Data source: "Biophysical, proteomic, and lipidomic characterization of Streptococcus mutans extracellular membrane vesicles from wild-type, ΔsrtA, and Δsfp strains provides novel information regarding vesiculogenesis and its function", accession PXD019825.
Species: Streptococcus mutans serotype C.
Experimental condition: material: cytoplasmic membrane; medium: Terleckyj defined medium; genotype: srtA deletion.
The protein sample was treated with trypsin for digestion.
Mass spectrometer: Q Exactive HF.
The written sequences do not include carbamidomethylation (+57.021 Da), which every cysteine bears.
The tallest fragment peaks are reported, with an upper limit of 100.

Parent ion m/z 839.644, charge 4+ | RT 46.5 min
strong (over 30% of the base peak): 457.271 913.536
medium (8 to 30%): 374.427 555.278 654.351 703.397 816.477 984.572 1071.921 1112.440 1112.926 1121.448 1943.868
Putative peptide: QTTEAHSESSQSSSHSNNEETLAPIDTGAVLK
Probability: 60%
Other possibilities: anything else (40%)
Neutral mass: 3354.547 Da
Fragment assignments:
  457.27 y9++
  555.28 int PIDTGA
  703.40 y7+
  816.48 y8+
  913.54 y9+
  984.57 y10+
  1121.45 b21-NH3++